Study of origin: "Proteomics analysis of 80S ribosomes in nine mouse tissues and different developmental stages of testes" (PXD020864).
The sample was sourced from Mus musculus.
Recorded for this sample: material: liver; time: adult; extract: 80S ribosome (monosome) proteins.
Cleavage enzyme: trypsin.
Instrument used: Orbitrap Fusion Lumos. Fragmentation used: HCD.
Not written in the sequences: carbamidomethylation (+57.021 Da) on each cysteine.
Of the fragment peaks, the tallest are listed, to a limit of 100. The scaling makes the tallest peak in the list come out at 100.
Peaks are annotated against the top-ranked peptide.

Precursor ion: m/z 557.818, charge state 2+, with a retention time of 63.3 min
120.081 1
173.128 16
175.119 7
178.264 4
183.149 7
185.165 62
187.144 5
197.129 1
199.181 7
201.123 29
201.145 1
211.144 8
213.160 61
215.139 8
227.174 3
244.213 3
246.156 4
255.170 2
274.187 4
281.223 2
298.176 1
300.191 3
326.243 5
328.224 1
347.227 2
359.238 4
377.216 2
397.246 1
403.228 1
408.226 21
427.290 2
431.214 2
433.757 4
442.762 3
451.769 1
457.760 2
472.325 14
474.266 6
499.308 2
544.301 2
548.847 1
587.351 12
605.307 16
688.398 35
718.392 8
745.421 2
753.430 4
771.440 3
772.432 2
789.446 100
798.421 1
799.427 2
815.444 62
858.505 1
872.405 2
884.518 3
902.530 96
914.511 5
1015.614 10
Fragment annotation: 175.12 y_1, 274.19 y_2, 403.23 y_3, 474.27 y_4, 605.31 y_5, 718.39 y_6, 815.44 y_7, 408.23 y_7 2+, 914.51 y_8, 457.76 y_8 2+, 201.12 b_2, 300.19 b_3, 397.25 b_4, 798.42 y_7-NH3, 173.13 a_2
Match: SLVPLMAEVR - confident, 99%
Mods: none; Molecular formula: C49H87N13O14S; Calculated monoisotopic mass: 1113.6216 Da; Bonds covered: 8 of 9; From protein: Guanidino acid hydrolase, mitochondrial (Agmat, A2AS89); Location: 260-269; Organism: Mus musculus; Precursor neutral mass: 1113.621 Da
Likely co-fragmented peptide: VLITTDLLAR (2+, m/z 557.84): 213.16 b_2, 246.16 y_2, 326.24 b_3, 359.24 y_3, 427.29 b_4, 472.33 y_4, 587.35 y_5, 688.40 y_6, 789.45 y_7, 902.53 y_8, 1015.61 y_9